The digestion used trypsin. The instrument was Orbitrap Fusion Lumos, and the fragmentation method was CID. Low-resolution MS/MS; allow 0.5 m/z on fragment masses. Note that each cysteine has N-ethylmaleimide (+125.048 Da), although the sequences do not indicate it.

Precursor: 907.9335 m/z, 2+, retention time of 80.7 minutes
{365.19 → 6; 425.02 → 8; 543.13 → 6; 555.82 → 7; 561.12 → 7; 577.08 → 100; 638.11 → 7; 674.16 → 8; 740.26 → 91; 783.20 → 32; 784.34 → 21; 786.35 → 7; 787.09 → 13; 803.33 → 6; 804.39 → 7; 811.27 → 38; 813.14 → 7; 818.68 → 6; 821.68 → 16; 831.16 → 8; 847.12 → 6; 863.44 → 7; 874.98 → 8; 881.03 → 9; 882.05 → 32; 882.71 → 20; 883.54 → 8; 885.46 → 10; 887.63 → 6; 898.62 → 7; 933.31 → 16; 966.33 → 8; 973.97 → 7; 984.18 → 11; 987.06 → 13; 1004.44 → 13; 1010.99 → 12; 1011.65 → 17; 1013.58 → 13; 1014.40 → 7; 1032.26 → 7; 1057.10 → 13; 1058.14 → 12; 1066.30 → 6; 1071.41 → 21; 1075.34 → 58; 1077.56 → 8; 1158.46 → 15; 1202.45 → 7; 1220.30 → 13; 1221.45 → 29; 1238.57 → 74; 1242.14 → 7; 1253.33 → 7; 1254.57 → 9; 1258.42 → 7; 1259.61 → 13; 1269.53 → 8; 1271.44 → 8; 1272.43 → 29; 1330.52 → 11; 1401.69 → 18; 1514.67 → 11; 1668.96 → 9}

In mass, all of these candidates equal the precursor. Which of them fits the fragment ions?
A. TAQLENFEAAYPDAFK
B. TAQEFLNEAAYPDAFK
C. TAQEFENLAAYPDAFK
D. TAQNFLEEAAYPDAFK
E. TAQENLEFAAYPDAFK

A: TAQLENFEAAYPDAFK. Matched b and y ions: 18 for A, 14 for B, 12 for C, 15 for D and 15 for E.

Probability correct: 0.99
Fragment ions: y3 365.19, b5 543.13, y5 577.08, y6 740.26, b7-H2O 786.35, b7-NH3 787.09, b7 804.39, y7 811.27, y14(2+) 821.68, y8 882.05, b8 933.31, b9 1004.44, b10 1075.34, y10 1158.46, b11-H2O 1220.30, b11-NH3 1221.45, b11 1238.57, y11-H2O 1254.57, y11 1272.43, y12 1401.69, y13 1514.67